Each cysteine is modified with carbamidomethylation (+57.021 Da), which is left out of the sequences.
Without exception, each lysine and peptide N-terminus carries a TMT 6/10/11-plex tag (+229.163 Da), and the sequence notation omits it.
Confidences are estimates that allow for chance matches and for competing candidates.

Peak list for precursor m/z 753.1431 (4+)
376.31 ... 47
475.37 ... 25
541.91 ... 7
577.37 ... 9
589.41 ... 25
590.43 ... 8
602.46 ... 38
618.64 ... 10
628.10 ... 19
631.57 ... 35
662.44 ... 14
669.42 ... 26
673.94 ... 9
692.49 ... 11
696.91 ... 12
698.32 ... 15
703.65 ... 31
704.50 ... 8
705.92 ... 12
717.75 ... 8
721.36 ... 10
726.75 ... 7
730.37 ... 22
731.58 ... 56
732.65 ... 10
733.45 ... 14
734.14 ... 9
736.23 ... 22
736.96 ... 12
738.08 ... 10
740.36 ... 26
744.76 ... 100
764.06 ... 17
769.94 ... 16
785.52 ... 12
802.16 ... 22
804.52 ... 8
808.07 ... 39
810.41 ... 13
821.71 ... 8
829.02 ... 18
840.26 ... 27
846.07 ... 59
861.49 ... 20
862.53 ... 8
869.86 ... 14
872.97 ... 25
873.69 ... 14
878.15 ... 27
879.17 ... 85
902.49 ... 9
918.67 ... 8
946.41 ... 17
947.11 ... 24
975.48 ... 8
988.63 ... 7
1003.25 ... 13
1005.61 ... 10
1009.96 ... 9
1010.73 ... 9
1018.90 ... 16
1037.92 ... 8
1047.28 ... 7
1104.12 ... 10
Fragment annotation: b21^3 = 879.17; b20^3 = 846.07; y1 = 376.31; b19^3 = 808.07; b14^3 = 631.57; y4 = 703.65; b13^2 = 878.15; y3 = 589.41; y2 = 475.37; b5 = 861.49; b14^2 = 946.41; y16^2 = 1018.90; b4 = 733.45; b15^2 = 1003.25; y7 = 1005.61; y5 = 804.52; y3 13C = 590.43; b12^2 = 821.71; b5 13C = 862.53; y6 = 918.67; y15^2 = 975.48; y4 13C = 704.50; y7-NH3 = 988.63
Putative peptide: EQMDQISESNHLIHLSNTNNVK
Certainty: high
Could also be: none close
Formula: C121[13C]8H211N35[15N]2O43S | Monoisotopic mass: 3008.5391 Da | Share of listed intensity explained: 42% | Cleavages seen: 14 of 21 | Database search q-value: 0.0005 | Precursor neutral mass: 3008.543 Da | Order not shown by the fragments: E1-D4, E8-L12

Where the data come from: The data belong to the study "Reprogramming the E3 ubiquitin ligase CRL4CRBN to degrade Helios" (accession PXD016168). Sample: Homo sapiens. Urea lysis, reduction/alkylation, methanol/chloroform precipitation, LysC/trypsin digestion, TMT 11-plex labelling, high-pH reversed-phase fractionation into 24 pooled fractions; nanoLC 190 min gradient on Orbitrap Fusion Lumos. Sample details: run type: fraction series; strain: Jurkat; material: cells; health: T-cell acute lymphoblastic leukemia cell line; time: 4 hours; tmt channels: vehicle (DMSO) x3, ALV1 1 µM, ALV2 1 µM; fraction: 14. Protein cleavage by trypsin. Data were collected with CID fragmentation on Orbitrap Fusion Lumos. Expect fragment mass errors of up to 0.5 m/z.